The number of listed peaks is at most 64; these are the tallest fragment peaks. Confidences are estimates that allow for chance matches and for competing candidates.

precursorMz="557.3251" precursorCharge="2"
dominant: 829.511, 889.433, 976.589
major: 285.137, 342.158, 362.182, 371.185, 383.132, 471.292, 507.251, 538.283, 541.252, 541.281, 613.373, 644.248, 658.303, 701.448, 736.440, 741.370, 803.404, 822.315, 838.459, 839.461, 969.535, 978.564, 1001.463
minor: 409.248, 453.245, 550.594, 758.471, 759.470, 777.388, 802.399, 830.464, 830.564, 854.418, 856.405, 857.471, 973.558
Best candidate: HFAGGAVTILK
Chance of being right: 99%
Next best: none found
Molecular formula: C52H84N14O13; Monoisotopic mass: 1112.6342 Da; Share of listed intensity explained: 35%; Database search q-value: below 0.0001; From protein: DUF6298 domain-containing protein (Fjoh_4090, A5FCG5); Location: 335-345; Taxon: Flavobacterium johnsoniae; Residues the ladder does not order: G5-A6, V7-T8, I9-K11
Peak annotations: 285.137 b2; 362.182 b8-18(2+); 371.185 b8(2+); 541.252 b6; 701.448 y7; 741.370 b8; 758.471 y8; 829.511 y9; 976.589 y10

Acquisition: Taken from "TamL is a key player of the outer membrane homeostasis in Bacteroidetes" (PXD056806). The sample comes from Flavobacterium johnsoniae. Recorded for this sample: medium: CYE medium. Enzyme used for proteolysis: trypsin. Spectra from timsTOF Pro.